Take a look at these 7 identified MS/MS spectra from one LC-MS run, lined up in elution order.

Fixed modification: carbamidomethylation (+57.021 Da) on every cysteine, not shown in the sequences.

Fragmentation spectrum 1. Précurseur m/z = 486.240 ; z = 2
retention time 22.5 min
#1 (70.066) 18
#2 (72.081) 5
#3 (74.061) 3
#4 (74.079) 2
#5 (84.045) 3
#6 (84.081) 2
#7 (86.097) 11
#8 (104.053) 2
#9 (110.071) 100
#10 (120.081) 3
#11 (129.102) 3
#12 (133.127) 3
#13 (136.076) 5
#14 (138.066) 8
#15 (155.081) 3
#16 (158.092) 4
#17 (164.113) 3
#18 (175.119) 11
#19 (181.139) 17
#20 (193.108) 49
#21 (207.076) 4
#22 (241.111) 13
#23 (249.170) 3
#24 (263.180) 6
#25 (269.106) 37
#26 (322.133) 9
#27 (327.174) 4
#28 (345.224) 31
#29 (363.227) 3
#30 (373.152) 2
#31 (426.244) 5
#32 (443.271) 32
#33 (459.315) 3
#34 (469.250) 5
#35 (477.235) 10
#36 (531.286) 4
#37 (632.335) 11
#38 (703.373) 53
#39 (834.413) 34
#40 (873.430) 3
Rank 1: HMATADGLR (99%)
PTMs: none; Calculated mass: 970.4654 Da; Cleavages seen: 6 of 8; Precursor neutral mass: 970.465 Da
Ions assigned:
#1 (70.066) 18 <?>
#2 (72.081) 5 <?>
#3 (74.061) 3 <T immonium>
#4 (74.079) 2 <?>
#5 (84.045) 3 <?>
#6 (84.081) 2 <?>
#7 (86.097) 11 <L/I immonium>
#8 (104.053) 2 <M immonium>
#9 (110.071) 100 <H immonium>
#10 (120.081) 3 <?>
#11 (129.102) 3 <?>
#12 (133.127) 3 <?>
#13 (136.076) 5 <?>
#14 (138.066) 8 <?>
#15 (155.081) 3 <?>
#16 (158.092) 4 <y1-NH3>
#17 (164.113) 3 <?>
#18 (175.119) 11 <y1>
#19 (181.139) 17 <?>
#20 (193.108) 49 <?>
#21 (207.076) 4 <?>
#22 (241.111) 13 <a2>
#23 (249.170) 3 <?>
#24 (263.180) 6 <?>
#25 (269.106) 37 <b2>
#26 (322.133) 9 <b3-H2O>
#27 (327.174) 4 <?>
#28 (345.224) 31 <y3>
#29 (363.227) 3 <?>
#30 (373.152) 2 <?>
#31 (426.244) 5 <?>
#32 (443.271) 32 <?>
#33 (459.315) 3 <?>
#34 (469.250) 5 <?>
#35 (477.235) 10 <parent-H2O^2+>
#36 (531.286) 4 <y5>
#37 (632.335) 11 <y6>
#38 (703.373) 53 <y7>
#39 (834.413) 34 <y8>
#40 (873.430) 3 <?>

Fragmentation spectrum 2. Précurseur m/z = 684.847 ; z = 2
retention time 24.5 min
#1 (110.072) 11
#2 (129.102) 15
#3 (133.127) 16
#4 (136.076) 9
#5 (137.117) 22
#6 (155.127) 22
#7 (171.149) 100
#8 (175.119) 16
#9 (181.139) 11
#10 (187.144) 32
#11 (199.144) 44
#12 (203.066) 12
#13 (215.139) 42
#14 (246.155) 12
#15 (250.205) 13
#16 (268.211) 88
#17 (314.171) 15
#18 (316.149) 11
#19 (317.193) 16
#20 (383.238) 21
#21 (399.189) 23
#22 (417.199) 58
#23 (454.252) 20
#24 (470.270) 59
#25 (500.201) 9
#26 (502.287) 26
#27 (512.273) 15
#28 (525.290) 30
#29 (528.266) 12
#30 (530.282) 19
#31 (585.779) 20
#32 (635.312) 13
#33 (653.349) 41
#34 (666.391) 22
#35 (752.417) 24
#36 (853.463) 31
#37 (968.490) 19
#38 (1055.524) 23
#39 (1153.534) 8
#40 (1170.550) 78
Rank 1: VVDSDTVQAHAAR (99%)
PTMs: none; Calculated mass: 1367.6793 Da; Cleavages seen: 12 of 12; Precursor neutral mass: 1367.679 Da
Ions assigned:
#1 (110.072) 11 <H immonium>
#2 (129.102) 15 <?>
#3 (133.127) 16 <?>
#4 (136.076) 9 <?>
#5 (137.117) 22 <?>
#6 (155.127) 22 <?>
#7 (171.149) 100 <a2>
#8 (175.119) 16 <y1>
#9 (181.139) 11 <?>
#10 (187.144) 32 <?>
#11 (199.144) 44 <b2>
#12 (203.066) 12 <int DS>
#13 (215.139) 42 <?>
#14 (246.155) 12 <y2>
#15 (250.205) 13 <?>
#16 (268.211) 88 <?>
#17 (314.171) 15 <b3>
#18 (316.149) 11 <int DTV>
#19 (317.193) 16 <y3>
#20 (383.238) 21 <?>
#21 (399.189) 23 <?>
#22 (417.199) 58 <?>
#23 (454.252) 20 <y4>
#24 (470.270) 59 <?>
#25 (500.201) 9 <?>
#26 (502.287) 26 <?>
#27 (512.273) 15 <?>
#28 (525.290) 30 <y5>
#29 (528.266) 12 <y10^2+>
#30 (530.282) 19 <?>
#31 (585.779) 20 <y11^2+>
#32 (635.312) 13 <y12^2+>
#33 (653.349) 41 <y6>
#34 (666.391) 22 <?>
#35 (752.417) 24 <y7>
#36 (853.463) 31 <y8>
#37 (968.490) 19 <y9>
#38 (1055.524) 23 <y10>
#39 (1153.534) 8 <y11-NH3>
#40 (1170.550) 78 <y11>

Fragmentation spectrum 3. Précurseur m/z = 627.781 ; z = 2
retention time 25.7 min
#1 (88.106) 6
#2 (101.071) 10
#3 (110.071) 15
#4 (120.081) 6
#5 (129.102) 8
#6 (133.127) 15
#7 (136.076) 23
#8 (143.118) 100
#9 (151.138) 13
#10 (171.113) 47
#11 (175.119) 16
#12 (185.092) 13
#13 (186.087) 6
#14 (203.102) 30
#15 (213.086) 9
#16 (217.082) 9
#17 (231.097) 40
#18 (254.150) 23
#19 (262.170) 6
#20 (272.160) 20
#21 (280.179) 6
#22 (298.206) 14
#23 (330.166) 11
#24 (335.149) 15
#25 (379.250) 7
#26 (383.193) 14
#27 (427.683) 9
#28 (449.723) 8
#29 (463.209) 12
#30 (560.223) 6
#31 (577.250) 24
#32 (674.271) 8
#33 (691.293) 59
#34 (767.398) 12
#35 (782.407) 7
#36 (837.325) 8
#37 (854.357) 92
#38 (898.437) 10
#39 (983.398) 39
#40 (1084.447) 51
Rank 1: GITEYNNQCR (99%)
PTMs: only the fixed ones; Calculated mass: 1253.5459 Da; Cleavages seen: 8 of 9; Precursor neutral mass: 1253.547 Da
Ions assigned:
#1 (88.106) 6 <?>
#2 (101.071) 10 <Q immonium>
#3 (110.071) 15 <?>
#4 (120.081) 6 <?>
#5 (129.102) 8 <?>
#6 (133.127) 15 <?>
#7 (136.076) 23 <Y immonium>
#8 (143.118) 100 <a2>
#9 (151.138) 13 <?>
#10 (171.113) 47 <b2>
#11 (175.119) 16 <y1>
#12 (185.092) 13 <?>
#13 (186.087) 6 <?>
#14 (203.102) 30 <int TE-CO>
#15 (213.086) 9 <int TE-H2O>
#16 (217.082) 9 <?>
#17 (231.097) 40 <int TE>
#18 (254.150) 23 <b3-H2O>
#19 (262.170) 6 <?>
#20 (272.160) 20 <b3>
#21 (280.179) 6 <?>
#22 (298.206) 14 <?>
#23 (330.166) 11 <?>
#24 (335.149) 15 <y2>
#25 (379.250) 7 <?>
#26 (383.193) 14 <b4-H2O>
#27 (427.683) 9 <y6^2+>
#28 (449.723) 8 <?>
#29 (463.209) 12 <y3>
#30 (560.223) 6 <y4-NH3>
#31 (577.250) 24 <y4>
#32 (674.271) 8 <y5-NH3>
#33 (691.293) 59 <y5>
#34 (767.398) 12 <?>
#35 (782.407) 7 <?>
#36 (837.325) 8 <y6-NH3>
#37 (854.357) 92 <y6>
#38 (898.437) 10 <?>
#39 (983.398) 39 <y7>
#40 (1084.447) 51 <y8>

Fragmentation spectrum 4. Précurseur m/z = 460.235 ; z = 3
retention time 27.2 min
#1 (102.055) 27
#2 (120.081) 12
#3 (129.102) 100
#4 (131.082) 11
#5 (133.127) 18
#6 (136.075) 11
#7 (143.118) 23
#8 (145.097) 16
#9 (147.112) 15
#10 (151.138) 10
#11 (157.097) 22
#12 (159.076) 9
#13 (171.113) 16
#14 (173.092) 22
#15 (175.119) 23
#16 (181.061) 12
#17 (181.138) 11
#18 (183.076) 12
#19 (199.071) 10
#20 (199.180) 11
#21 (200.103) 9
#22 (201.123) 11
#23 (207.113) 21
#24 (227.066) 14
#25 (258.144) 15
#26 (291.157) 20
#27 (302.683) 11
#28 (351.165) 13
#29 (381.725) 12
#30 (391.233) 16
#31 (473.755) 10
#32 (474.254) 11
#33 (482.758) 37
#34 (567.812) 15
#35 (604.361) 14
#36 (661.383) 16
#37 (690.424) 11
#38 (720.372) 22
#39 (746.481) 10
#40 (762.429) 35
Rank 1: EDGLSDDKKPFK (90%)
PTMs: none; Calculated mass: 1377.6776 Da; Cleavages seen: 5 of 11; Precursor neutral mass: 1377.683 Da
Ions assigned:
#1 (102.055) 27 <a1>
#2 (120.081) 12 <F immonium>
#3 (129.102) 100 <y1-H2O>
#4 (131.082) 11 <?>
#5 (133.127) 18 <?>
#6 (136.075) 11 <?>
#7 (143.118) 23 <?>
#8 (145.097) 16 <?>
#9 (147.112) 15 <y1>
#10 (151.138) 10 <?>
#11 (157.097) 22 <?>
#12 (159.076) 9 <?>
#13 (171.113) 16 <?>
#14 (173.092) 22 <?>
#15 (175.119) 23 <?>
#16 (181.061) 12 <?>
#17 (181.138) 11 <?>
#18 (183.076) 12 <?>
#19 (199.071) 10 <?>
#20 (199.180) 11 <?>
#21 (200.103) 9 <?>
#22 (201.123) 11 <?>
#23 (207.113) 21 <?>
#24 (227.066) 14 <b2-H2O>
#25 (258.144) 15 <int GLS>
#26 (291.157) 20 <?>
#27 (302.683) 11 <?>
#28 (351.165) 13 <?>
#29 (381.725) 12 <y6^2+>
#30 (391.233) 16 <y3>
#31 (473.755) 10 <y8-H2O^2+>
#32 (474.254) 11 <y8-H2O^2+ 13C>
#33 (482.758) 37 <y8^2+>
#34 (567.812) 15 <y10^2+>
#35 (604.361) 14 <?>
#36 (661.383) 16 <?>
#37 (690.424) 11 <?>
#38 (720.372) 22 <?>
#39 (746.481) 10 <?>
#40 (762.429) 35 <?>

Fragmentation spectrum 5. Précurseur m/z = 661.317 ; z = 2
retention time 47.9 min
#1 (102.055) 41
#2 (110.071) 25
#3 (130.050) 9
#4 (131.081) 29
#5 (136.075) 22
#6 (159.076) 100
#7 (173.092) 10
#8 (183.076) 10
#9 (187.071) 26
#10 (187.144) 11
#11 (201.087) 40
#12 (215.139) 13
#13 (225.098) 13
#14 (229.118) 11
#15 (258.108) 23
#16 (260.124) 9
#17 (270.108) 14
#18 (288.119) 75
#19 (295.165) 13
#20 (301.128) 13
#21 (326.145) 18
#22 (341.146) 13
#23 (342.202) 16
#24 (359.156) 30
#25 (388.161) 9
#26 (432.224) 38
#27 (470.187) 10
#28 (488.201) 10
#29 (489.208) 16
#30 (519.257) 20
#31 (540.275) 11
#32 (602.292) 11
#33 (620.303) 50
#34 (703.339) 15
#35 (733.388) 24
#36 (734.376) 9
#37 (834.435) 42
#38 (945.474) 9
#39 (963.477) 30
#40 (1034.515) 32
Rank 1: TGEAETITSHYL (99%)
PTMs: none; Calculated mass: 1320.6198 Da; Cleavages seen: 9 of 11; Precursor neutral mass: 1320.619 Da
Ions assigned:
#1 (102.055) 41 <E immonium>
#2 (110.071) 25 <H immonium>
#3 (130.050) 9 <?>
#4 (131.081) 29 <a2>
#5 (136.075) 22 <Y immonium>
#6 (159.076) 100 <b2>
#7 (173.092) 10 <int EA-CO>
#8 (183.076) 10 <int EA-H2O>
#9 (187.071) 26 <int GE>
#10 (187.144) 11 <int TI-CO>
#11 (201.087) 40 <int EA>
#12 (215.139) 13 <int TI>
#13 (225.098) 13 <int SH>
#14 (229.118) 11 <?>
#15 (258.108) 23 <int GEA>
#16 (260.124) 9 <a3>
#17 (270.108) 14 <b3-H2O>
#18 (288.119) 75 <b3>
#19 (295.165) 13 <y2>
#20 (301.128) 13 <int HY>
#21 (326.145) 18 <int TSH>
#22 (341.146) 13 <b4-H2O>
#23 (342.202) 16 <?>
#24 (359.156) 30 <b4>
#25 (388.161) 9 <int SHY>
#26 (432.224) 38 <y3>
#27 (470.187) 10 <b5-H2O>
#28 (488.201) 10 <b5>
#29 (489.208) 16 <int TSHY>
#30 (519.257) 20 <y4>
#31 (540.275) 11 <?>
#32 (602.292) 11 <y5-H2O>
#33 (620.303) 50 <y5>
#34 (703.339) 15 <?>
#35 (733.388) 24 <y6>
#36 (734.376) 9 <?>
#37 (834.435) 42 <y7>
#38 (945.474) 9 <y8-H2O>
#39 (963.477) 30 <y8>
#40 (1034.515) 32 <y9>

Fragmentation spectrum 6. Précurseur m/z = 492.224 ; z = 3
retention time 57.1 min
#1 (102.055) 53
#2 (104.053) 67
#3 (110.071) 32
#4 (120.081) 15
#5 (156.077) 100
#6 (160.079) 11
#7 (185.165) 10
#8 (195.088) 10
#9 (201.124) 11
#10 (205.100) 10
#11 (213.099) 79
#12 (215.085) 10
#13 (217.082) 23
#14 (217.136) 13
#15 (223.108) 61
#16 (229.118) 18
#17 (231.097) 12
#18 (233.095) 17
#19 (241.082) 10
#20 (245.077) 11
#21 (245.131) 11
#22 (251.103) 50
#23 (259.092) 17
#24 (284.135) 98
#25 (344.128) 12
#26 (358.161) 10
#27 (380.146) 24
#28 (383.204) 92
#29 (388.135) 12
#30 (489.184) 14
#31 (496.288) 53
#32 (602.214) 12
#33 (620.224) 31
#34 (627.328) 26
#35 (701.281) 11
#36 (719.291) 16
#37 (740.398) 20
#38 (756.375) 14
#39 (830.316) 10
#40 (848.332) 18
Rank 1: MTEEEVEMLVAGH (99%)
PTMs: none; Calculated mass: 1473.6480 Da; Cleavages seen: 9 of 12; Precursor neutral mass: 1473.650 Da
Ions assigned:
#1 (102.055) 53 <E immonium>
#2 (104.053) 67 <M immonium>
#3 (110.071) 32 <H immonium>
#4 (120.081) 15 <?>
#5 (156.077) 100 <y1>
#6 (160.079) 11 <?>
#7 (185.165) 10 <?>
#8 (195.088) 10 <y2-H2O>
#9 (201.124) 11 <int EV-CO>
#10 (205.100) 10 <a2>
#11 (213.099) 79 <y2>
#12 (215.085) 10 <b2-H2O>
#13 (217.082) 23 <?>
#14 (217.136) 13 <int ML-CO>
#15 (223.108) 61 <?>
#16 (229.118) 18 <int EV>
#17 (231.097) 12 <int TE>
#18 (233.095) 17 <b2>
#19 (241.082) 10 <int EE-H2O>
#20 (245.077) 11 <?>
#21 (245.131) 11 <int ML>
#22 (251.103) 50 <?>
#23 (259.092) 17 <int EE>
#24 (284.135) 98 <y3>
#25 (344.128) 12 <b3-H2O>
#26 (358.161) 10 <int EEV>
#27 (380.146) 24 <?>
#28 (383.204) 92 <y4>
#29 (388.135) 12 <int EEE>
#30 (489.184) 14 <int TEEE>
#31 (496.288) 53 <y5>
#32 (602.214) 12 <b5-H2O>
#33 (620.224) 31 <b5>
#34 (627.328) 26 <y6>
#35 (701.281) 11 <b6-H2O>
#36 (719.291) 16 <b6>
#37 (740.398) 20 <?>
#38 (756.375) 14 <y7>
#39 (830.316) 10 <b7-H2O>
#40 (848.332) 18 <b7>

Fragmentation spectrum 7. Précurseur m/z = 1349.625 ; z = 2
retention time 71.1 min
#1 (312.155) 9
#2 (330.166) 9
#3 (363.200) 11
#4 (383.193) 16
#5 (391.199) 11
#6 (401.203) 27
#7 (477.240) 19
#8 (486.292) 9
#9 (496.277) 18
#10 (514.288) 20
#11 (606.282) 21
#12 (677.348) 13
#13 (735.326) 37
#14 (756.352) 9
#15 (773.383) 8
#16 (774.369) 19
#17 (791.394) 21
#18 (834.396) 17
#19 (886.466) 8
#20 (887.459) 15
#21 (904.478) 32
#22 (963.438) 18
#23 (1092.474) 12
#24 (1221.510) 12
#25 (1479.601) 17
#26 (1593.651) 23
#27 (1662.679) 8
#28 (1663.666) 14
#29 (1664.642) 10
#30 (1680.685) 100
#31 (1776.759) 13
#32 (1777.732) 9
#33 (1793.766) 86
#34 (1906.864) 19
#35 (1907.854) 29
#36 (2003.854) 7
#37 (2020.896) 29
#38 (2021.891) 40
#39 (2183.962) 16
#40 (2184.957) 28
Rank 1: ALDTLYNIISNEEEEEVEENSTR with an M+1 precursor (90%)
PTMs: none; Calculated mass: 2696.2301 Da; Cleavages seen: 16 of 22; Precursor neutral mass: 2697.235 Da (M+1 peak)
Ions assigned:
#1 (312.155) 9 <int LDT-H2O>
#2 (330.166) 9 <int LDT>
#3 (363.200) 11 <y3>
#4 (383.193) 16 <b4-H2O>
#5 (391.199) 11 <int LYN>
#6 (401.203) 27 <b4>
#7 (477.240) 19 <y4>
#8 (486.292) 9 <a5>
#9 (496.277) 18 <b5-H2O>
#10 (514.288) 20 <b5>
#11 (606.282) 21 <y5>
#12 (677.348) 13 <b6>
#13 (735.326) 37 <y6>
#14 (756.352) 9 <?>
#15 (773.383) 8 <b7-H2O>
#16 (774.369) 19 <b7-NH3>
#17 (791.394) 21 <b7>
#18 (834.396) 17 <y7>
#19 (886.466) 8 <b8-H2O>
#20 (887.459) 15 <b8-NH3>
#21 (904.478) 32 <b8>
#22 (963.438) 18 <y8>
#23 (1092.474) 12 <y9>
#24 (1221.510) 12 <y10>
#25 (1479.601) 17 <y12>
#26 (1593.651) 23 <y13>
#27 (1662.679) 8 <y14-H2O>
#28 (1663.666) 14 <y14-NH3>
#29 (1664.642) 10 <?>
#30 (1680.685) 100 <y14>
#31 (1776.759) 13 <y15-NH3>
#32 (1777.732) 9 <?>
#33 (1793.766) 86 <y15>
#34 (1906.864) 19 <y16>
#35 (1907.854) 29 <y16 13C>
#36 (2003.854) 7 <y17-NH3>
#37 (2020.896) 29 <y17>
#38 (2021.891) 40 <y17 13C>
#39 (2183.962) 16 <y18>
#40 (2184.957) 28 <y18 13C>

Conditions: The sample material stems from Homo sapiens. Lysis, acetone precipitation, two-step trypsin digestion; some samples high-pH fractionated; nano-LC (100 cm column, 3 h gradient) on Orbitrap, data-dependent HCD; MaxQuant SILAC (13C6 Arg/Lys) quantification. Sample conditions: strain: HCA2-hTert; material: primary fibroblasts; genotype: ATG5 knockout; treatment: heavy SILAC labeling (13C6 Arg, 13C6 Lys); time: 4 days of labeling; medium: SILAC MEM with 15% dialyzed FBS; setting: confluent quiescent culture; fraction: 2. MS/MS fragmentation: HCD.